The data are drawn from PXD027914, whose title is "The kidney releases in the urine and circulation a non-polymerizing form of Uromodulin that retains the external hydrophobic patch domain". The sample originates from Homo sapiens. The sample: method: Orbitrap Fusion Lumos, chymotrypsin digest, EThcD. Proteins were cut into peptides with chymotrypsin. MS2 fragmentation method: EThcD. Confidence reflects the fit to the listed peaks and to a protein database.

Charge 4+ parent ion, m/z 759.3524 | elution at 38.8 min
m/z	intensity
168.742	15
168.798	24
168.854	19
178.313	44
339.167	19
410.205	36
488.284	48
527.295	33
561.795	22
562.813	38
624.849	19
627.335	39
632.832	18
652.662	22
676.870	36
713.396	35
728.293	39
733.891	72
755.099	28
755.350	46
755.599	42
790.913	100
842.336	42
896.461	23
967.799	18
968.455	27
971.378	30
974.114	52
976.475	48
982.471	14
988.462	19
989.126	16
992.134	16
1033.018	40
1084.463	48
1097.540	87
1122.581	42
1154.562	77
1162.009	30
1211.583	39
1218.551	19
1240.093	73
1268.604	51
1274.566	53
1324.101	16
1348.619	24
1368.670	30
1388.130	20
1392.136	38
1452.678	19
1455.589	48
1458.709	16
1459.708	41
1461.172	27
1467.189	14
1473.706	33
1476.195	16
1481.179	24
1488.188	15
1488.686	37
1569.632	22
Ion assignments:
1218.55	y22(2+)
728.29	z7
842.34	z8 +N
971.38	z9 +E
1084.46	z10 +L
1455.59	z13 +NPC(cam)
1569.63	z14 +N
1162.01	z21(2+)
1274.57	z23(2+) +QP
1324.10	z24(2+) +V
1388.13	z25(2+) +Q
968.46	z26(3+) +K
488.28	c4
713.40	c6 +QP
527.30	c9(2+) +RSP
562.81	c10(2+) +A
627.34	c11(2+) +E
676.87	c12(2+) +V
733.89	c13(2+) +N
790.91	c14(2+) +N
896.46	c16(2+) +NP
976.48	c17(2+) +C(cam)
1033.02	c18(2+) +L
1097.54	c19(2+) +E
1154.56	c20(2+) +N
1211.58	c21(2+) +N
1240.09	c22(2+) +G
1268.60	c23(2+) +G
1348.62	c24(2+) +C(cam)
1392.14	c25(2+) +S
974.11	c26(3+) +H
755.10	p-NH3(4+)
755.35	p-NH3(4+)+i
755.60	p-NH3(4+)+2i
Best candidate: DKQVQPRSPAEVNNNPC(cam)LENNGGC(cam)SHL
Confidence in the match: high
Precursor error: +0.8 ppm
Intensity explained: 70%
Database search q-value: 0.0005
From protein: Low-density lipoprotein receptor-related protein 2 (LRP2, P98164)
Species: Homo sapiens
Precursor neutral mass: 3033.380 Da
Order not fixed by the main ion series: R7-P9, N15-P16